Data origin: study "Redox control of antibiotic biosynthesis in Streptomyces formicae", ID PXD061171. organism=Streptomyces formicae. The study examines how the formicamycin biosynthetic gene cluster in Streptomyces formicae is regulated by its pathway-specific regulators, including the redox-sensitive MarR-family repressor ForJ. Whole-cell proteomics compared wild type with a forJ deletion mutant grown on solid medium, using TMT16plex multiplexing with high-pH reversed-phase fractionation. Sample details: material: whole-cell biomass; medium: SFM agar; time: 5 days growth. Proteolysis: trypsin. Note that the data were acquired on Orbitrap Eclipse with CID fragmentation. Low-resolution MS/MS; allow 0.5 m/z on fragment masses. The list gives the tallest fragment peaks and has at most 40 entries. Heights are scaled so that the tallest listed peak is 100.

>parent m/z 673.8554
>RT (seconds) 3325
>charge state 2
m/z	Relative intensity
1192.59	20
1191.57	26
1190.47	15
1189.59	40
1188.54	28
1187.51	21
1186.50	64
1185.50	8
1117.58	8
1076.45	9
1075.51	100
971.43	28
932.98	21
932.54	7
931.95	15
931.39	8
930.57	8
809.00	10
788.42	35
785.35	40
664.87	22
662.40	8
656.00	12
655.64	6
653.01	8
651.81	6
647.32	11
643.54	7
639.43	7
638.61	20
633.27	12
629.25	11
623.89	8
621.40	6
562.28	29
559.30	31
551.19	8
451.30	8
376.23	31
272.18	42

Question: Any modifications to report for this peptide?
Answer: Yes, it is modified: a TMTpro tag on the N-terminus.

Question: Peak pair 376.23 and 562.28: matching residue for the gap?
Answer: They sit 186.05 apart, and that matches tryptophan (W) (residue mass 186.08).

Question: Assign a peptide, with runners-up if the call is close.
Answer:
#1 (tmtpro)-AWPETGEPR, 99%

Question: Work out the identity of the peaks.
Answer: 1075.51: b7+; 272.18: y2+; 785.35: y7+; 788.42: b4+; 559.30: y5+; 376.23: b1+; 562.28: b2+; 971.43: y8+; 664.87: precursor-H2O++; 1076.45: b7+ isotope

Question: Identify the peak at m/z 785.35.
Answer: You are looking at y7+ at m/z 785.35, which corresponds to the last 7 residues (PETGEPR), charge 1+.

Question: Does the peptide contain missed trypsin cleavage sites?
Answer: Count: 0.

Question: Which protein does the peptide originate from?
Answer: Malonyl CoA-acyl carrier protein transacylase (KY5_7335, A0A291QLL4), residues 431 to 439.

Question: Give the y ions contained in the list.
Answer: y2, y5, y7 and y8.